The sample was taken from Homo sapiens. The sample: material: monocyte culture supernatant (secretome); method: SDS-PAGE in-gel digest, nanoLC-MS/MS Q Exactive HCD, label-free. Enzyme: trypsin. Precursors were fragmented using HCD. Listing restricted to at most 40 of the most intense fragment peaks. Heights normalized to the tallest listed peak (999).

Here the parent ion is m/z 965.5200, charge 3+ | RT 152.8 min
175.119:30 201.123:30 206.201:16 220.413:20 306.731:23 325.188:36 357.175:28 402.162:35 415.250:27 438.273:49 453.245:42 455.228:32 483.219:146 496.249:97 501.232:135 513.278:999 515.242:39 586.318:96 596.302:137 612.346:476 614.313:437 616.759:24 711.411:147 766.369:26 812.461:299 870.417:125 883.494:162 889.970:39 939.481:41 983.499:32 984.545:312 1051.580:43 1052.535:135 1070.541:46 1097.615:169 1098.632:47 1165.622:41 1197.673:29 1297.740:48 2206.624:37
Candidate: VGSAADIPIN(+0.98)ISETDLSLLTATVVPPSGR
P(correct): 60%
Not ruled out: VGSAADIPINISETDLSLLTATVVPPSGR picked at isotope +1 (30%)
A deamidated peptide is hard to tell from a heavier isotope of the unmodified one.
Protein match: Filamin-A (FLNA, P21333)
Protein positions: 1965-1993
Fragment assignments, taking the likeliest candidate:
175.119 30 y1
201.123 30 int. IS
206.201 16 ?
220.413 20 ?
306.731 23 ?
325.188 36 ?
357.175 28 ?
402.162 35 ?
415.250 27 ?
438.273 49 ?
453.245 42 ?
455.228 32 ?
483.219 146 b6-H2O
496.249 97 y5-NH3
501.232 135 b6
513.278 999 y5
515.242 39 ?
586.318 96 a7
596.302 137 b7-H2O
612.346 476 y6
614.313 437 b7
616.759 24 ?
711.411 147 y7
766.369 26 ?
812.461 299 y8
870.417 125 ?
883.494 162 y9
889.970 39 ?
939.481 41 b10
983.499 32 ?
984.545 312 y10
1051.580 43 ?
1052.535 135 ?
1070.541 46 ?
1097.615 169 y11
1098.632 47 ?
1165.622 41 ?
1197.673 29 y23^2
1297.740 48 y13
2206.624 37 ?